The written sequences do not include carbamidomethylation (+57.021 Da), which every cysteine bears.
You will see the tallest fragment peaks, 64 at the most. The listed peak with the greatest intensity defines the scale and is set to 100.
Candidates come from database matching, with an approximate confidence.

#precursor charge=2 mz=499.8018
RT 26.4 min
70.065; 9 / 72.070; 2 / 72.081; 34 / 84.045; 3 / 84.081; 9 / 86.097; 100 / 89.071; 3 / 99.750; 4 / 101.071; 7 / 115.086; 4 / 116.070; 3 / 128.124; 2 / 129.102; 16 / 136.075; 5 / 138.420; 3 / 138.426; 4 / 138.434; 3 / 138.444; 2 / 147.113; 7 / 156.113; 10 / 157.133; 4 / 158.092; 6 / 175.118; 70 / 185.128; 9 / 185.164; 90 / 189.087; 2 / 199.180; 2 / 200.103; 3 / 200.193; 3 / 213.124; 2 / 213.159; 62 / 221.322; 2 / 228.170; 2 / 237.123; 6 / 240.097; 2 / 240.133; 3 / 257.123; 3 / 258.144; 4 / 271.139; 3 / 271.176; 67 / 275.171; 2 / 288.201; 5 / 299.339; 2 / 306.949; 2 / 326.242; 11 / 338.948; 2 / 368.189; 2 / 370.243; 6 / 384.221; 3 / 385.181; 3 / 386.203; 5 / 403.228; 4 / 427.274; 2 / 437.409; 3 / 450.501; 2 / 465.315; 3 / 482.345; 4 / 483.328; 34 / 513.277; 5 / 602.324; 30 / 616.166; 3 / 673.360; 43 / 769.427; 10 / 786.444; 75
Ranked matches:
* VILAAQQQK [very high, 99%]
Theoretical neutral mass: 997.5920 Da | Error: -3.0 ppm | Explained intensity: 64% | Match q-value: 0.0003 | Species: Schistosoma mansoni | Precursor neutral mass: 997.589 Da
Marked peaks:
70.065; 9 unassigned / 72.070; 2 unassigned / 72.081; 34 imm V / 84.045; 3 imm Q-NH3 / 84.081; 9 imm K-NH3 / 86.097; 100 imm L/I / 89.071; 3 unassigned / 99.750; 4 unassigned / 101.071; 7 imm Q / 115.086; 4 unassigned / 116.070; 3 unassigned / 128.124; 2 unassigned / 129.102; 16 y1-H2O / 136.075; 5 unassigned / 138.420; 3 unassigned / 138.426; 4 unassigned / 138.434; 3 unassigned / 138.444; 2 unassigned / 147.113; 7 y1 / 156.113; 10 unassigned / 157.133; 4 internal LA-CO / 158.092; 6 unassigned / 175.118; 70 unassigned / 185.128; 9 internal LA / 185.164; 90 a2 / 189.087; 2 unassigned / 199.180; 2 unassigned / 200.103; 3 internal AQ / 200.193; 3 unassigned / 213.124; 2 unassigned / 213.159; 62 b2 / 221.322; 2 unassigned / 228.170; 2 unassigned / 237.123; 6 unassigned / 240.097; 2 unassigned / 240.133; 3 unassigned / 257.123; 3 internal QQ / 258.144; 4 y2-NH3 / 271.139; 3 internal AAQ / 271.176; 67 unassigned / 275.171; 2 y2 / 288.201; 5 unassigned / 299.339; 2 unassigned / 306.949; 2 unassigned / 326.242; 11 b3 / 338.948; 2 unassigned / 368.189; 2 unassigned / 370.243; 6 unassigned / 384.221; 3 internal LAAQ / 385.181; 3 internal QQQ / 386.203; 5 y3-NH3 / 403.228; 4 y3 / 427.274; 2 unassigned / 437.409; 3 unassigned / 450.501; 2 unassigned / 465.315; 3 unassigned / 482.345; 4 unassigned / 483.328; 34 unassigned / 513.277; 5 y4-H2O / 602.324; 30 y5 / 616.166; 3 unassigned / 673.360; 43 y6 / 769.427; 10 unassigned / 786.444; 75 y7

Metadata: Organism of origin: Schistosoma mansoni. The sample: material: esophageal fragment of adult worm; time: adult, 45 days after mouse infection. Peptides were generated by digestion with trypsin. Instrument: Q Exactive HF.